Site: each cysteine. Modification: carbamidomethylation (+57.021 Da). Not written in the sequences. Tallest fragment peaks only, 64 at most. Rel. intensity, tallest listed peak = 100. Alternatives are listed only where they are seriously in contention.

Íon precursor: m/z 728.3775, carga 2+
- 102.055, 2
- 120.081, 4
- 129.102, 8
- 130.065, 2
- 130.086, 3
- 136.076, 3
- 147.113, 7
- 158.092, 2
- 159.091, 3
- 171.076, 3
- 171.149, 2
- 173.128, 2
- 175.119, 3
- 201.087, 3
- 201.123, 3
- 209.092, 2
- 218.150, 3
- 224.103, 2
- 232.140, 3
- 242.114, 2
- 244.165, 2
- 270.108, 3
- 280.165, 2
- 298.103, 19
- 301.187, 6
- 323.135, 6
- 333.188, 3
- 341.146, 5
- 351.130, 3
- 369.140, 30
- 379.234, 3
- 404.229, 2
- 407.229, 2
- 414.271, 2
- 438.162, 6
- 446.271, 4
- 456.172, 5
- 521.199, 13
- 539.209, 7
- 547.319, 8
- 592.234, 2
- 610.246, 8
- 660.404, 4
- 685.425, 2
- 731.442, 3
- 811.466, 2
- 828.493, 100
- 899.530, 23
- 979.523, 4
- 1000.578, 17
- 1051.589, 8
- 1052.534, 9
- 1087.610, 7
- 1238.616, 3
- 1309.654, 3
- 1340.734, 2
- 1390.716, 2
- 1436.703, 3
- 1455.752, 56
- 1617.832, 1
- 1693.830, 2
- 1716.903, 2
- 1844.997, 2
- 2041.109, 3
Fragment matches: 102.055 is a1; 158.092 is y1-NH3; 175.119 is y1; 232.140 is y2; 270.108 is a3; 298.103 is b3; 333.188 is y3; 341.146 is a4; 351.130 is b4-H2O; 369.140 is b4; 438.162 is b5-H2O; 446.271 is y4; 456.172 is b5; 539.209 is b6-H2O; 547.319 is y5; 610.246 is b7-H2O; 660.404 is y6; 731.442 is y7; 811.466 is y8-NH3; 828.493 is y8; 899.530 is y9; 1000.578 is y10; 1087.610 is y11; 1455.752 is p
Best candidate: EGE[-18.0106]ASTAPALTLTGR - 45% / E[-18.0106]GEASTAPALTLTGR - 40%
Localization is not certain.

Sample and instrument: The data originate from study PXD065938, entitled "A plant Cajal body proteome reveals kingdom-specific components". organism=Nicotiana benthamiana. Sample conditions: material: leaf nuclear fractions and isolated Cajal bodies; extract: fluorescence-activated sorted nuclei and particles, crosslink reversed; method: label-free, Orbitrap Exploris 480, top20 HCD; pooled peak list. For digestion, trypsin was used. Fragment peaks have been charge-reduced to 1+ wherever their charge could be determined.